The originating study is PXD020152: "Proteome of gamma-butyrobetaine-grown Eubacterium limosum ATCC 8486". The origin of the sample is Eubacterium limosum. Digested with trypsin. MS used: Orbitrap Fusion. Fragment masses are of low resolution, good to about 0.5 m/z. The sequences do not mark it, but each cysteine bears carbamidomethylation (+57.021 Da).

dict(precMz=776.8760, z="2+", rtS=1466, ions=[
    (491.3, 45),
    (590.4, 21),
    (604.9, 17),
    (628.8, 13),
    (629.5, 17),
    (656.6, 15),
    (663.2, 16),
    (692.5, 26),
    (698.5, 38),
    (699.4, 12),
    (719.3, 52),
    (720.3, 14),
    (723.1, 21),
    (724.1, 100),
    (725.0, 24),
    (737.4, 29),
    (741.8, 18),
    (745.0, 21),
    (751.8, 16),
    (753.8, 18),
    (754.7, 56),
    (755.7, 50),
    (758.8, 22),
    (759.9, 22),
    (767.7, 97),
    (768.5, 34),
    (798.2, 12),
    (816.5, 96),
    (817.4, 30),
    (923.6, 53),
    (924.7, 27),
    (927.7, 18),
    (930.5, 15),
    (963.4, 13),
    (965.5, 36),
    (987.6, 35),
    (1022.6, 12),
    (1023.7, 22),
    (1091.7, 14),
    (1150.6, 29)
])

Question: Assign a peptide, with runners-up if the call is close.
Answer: VGVM[+15.9949]YGNPEVTTGGR
Assignment confidence: 99%

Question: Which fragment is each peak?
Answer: 491.3 is y5; 590.4 is y6; 719.3 is y7; 737.4 is b7; 767.7 is parent-H2O 2+; 816.5 is y8; 817.4 is y8 isotope; 930.5 is y9; 963.4 is b9; 987.6 is y10; 1150.6 is y11

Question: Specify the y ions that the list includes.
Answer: y5, y6, y7, y8, y9, y10 and y11.

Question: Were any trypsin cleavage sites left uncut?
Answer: Zero missed sites.